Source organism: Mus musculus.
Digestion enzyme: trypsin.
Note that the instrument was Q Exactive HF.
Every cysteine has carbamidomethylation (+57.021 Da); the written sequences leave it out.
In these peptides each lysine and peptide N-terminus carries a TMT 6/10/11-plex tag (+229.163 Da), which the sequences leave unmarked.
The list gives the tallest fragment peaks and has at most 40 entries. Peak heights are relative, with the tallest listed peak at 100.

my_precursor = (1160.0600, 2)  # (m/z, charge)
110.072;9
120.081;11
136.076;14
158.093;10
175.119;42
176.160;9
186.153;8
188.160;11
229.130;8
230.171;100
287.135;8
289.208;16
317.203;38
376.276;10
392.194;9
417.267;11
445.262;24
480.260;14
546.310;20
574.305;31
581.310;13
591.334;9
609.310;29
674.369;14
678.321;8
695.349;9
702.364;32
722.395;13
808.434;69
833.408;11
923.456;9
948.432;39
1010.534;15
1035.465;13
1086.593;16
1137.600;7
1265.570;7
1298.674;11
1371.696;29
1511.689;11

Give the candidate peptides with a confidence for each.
{"SQEQMDSFTLDINTAYAR": "99%"}

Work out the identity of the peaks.
230.17 (cleaved tag) | 808.43 (y7+) | 175.12 (y1+) | 948.43 (b6+) | 317.20 (b1+) | 702.36 (b4+) | 574.31 (b3+) | 1371.70 (y12+) | 445.26 (b2+) | 546.31 (a3+) | 289.21 (a1+) | 136.08 (imm. Y) | 480.26 (y4+) | 674.37 (a4+) | 581.31 (y5+) | 1035.47 (b7+) | 417.27 (a2+) | 120.08 (imm. F) | 833.41 (b5+) | 1511.69 (b11+) | 158.09 (y1-NH3+) | 392.19 (y3-NH3+) | 695.35 (y6+) | 923.46 (y8+) | 229.13 (y2-NH3+) | 678.32 (y6-NH3+) | 287.14 (internal-NTA) | 1137.60 (y10+) | 1265.57 (b9-H2O+)